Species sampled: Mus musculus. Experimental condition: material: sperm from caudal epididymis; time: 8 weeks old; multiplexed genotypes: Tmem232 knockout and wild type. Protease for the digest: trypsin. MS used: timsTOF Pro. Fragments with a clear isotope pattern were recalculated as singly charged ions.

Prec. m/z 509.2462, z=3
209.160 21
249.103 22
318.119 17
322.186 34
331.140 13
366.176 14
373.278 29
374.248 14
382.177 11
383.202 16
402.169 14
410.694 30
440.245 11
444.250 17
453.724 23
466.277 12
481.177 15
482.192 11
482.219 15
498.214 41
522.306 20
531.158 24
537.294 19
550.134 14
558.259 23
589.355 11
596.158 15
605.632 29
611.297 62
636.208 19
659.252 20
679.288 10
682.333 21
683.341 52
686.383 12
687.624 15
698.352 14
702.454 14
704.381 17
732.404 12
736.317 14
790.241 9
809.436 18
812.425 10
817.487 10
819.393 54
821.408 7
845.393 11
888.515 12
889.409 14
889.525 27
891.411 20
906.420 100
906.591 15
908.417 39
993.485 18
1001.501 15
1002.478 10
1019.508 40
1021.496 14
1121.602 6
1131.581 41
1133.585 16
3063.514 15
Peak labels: 318.119 = y2-NH3 | 322.186 = int. HAL | 498.214 = y3 | 611.297 = y4 | 682.333 = y5 | 819.393 = y6 | 906.420 = y7 | 1001.501 = y8-H2O | 1002.478 = y8-NH3 | 1019.508 = y8
Match: MDFILSHALYC(cam)R
Confidence in the match: 99%
Calculated mass: 1524.7217 Da; Mass error: -3.3 ppm; Intensity explained: 29%; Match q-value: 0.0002; Protein: UDP-glucose:glycoprotein glucosyltransferase 1 (Uggt1, Q6P5E4); Residues: 870-881; Organism: Mus musculus; Observed mass: 1524.717 Da